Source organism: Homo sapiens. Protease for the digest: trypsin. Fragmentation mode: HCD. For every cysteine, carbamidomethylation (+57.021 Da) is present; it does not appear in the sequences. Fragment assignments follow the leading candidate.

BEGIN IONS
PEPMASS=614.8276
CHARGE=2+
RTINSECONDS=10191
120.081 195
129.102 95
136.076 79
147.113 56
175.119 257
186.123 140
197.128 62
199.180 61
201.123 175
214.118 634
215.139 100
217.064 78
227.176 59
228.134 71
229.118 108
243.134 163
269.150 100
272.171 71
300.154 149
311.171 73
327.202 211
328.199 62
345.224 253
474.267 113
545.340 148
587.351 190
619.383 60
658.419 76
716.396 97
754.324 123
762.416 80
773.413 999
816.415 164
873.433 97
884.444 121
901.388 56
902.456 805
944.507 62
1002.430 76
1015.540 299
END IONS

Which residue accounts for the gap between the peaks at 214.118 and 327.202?
Peak-to-peak difference 113.084; matches leucine or isoleucine (L/I), residue mass 113.084.

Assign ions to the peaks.
y1 +R: 175.119
y3 +GI: 345.224
y4 +E: 474.267
y5 +L: 587.351
y6 +E: 716.396
y7 +G: 773.413
y8 +E: 902.456
y9 +L: 1015.540
b2 +(carb)-GI: 214.118
b3 +L: 327.202
y3-NH3: 328.199
a2: 186.123
IL-CO internal: 199.180
LE-CO internal: 215.139
IL internal: 227.176
LE internal: 243.134
LEG internal: 300.154

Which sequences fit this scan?
1. (carb)-GILEGELEGIR, probability 99%

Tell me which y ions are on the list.
y1, y3, y4, y5, y6, y7, y8 and y9.

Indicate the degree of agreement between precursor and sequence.
Calculation gives m/z 614.8302, hence an error of -4.3 ppm.

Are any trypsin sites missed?
Missed sites: 0.

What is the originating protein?
2-amino-3-ketobutyrate coenzyme A ligase, mitochondrial (GCAT, O75600), residues 29 to 39.